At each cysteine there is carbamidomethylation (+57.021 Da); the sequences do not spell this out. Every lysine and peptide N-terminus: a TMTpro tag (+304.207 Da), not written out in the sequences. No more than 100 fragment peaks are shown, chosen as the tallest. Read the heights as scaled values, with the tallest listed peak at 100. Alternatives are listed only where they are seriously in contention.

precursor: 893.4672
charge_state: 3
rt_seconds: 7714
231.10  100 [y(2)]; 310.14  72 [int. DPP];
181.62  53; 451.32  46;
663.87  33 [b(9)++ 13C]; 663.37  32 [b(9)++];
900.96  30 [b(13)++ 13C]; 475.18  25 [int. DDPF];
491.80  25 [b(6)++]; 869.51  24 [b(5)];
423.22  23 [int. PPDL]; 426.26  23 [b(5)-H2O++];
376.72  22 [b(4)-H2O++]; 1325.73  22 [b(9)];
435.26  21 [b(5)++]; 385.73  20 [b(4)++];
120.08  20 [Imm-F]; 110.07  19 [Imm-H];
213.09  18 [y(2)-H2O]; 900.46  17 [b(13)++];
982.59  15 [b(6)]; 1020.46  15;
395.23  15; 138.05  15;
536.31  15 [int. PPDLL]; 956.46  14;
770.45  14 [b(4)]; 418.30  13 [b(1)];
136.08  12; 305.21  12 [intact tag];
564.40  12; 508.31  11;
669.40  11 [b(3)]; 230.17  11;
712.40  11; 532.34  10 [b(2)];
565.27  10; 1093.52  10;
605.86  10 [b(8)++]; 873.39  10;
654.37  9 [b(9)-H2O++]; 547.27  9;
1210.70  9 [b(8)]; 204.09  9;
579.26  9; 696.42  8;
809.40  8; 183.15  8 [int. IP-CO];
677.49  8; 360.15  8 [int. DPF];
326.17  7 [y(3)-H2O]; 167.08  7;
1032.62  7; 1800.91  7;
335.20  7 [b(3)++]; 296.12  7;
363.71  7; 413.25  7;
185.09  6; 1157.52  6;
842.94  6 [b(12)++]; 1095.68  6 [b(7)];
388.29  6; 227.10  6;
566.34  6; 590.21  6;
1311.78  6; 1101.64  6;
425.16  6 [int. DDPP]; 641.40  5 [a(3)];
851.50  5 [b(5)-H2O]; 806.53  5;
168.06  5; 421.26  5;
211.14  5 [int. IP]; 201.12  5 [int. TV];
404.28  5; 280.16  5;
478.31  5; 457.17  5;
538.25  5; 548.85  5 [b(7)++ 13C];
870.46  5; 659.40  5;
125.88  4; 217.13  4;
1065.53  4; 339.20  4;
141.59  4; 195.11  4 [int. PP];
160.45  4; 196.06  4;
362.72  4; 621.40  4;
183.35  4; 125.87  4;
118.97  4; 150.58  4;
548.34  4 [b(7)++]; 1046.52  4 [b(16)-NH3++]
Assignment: INHTVILDDPFDDPPDLLIPD
Posterior probability: 99%
PTMs: only the fixed ones | Calculated mass: 2677.3812 Da | Intensity explained: 60% | Bond coverage: 12 of 20 | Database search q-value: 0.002 | Taxon: Homo sapiens

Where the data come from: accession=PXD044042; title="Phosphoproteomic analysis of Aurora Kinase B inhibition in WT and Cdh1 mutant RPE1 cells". Source organism: Homo sapiens. Sample conditions: strain: RPE1; material: cells; tmt mix: wild type and Cdh1 mutant, barasertib and untreated. Proteins were proteolysed with trypsin. Instrument and fragmentation method: Orbitrap Eclipse, HCD.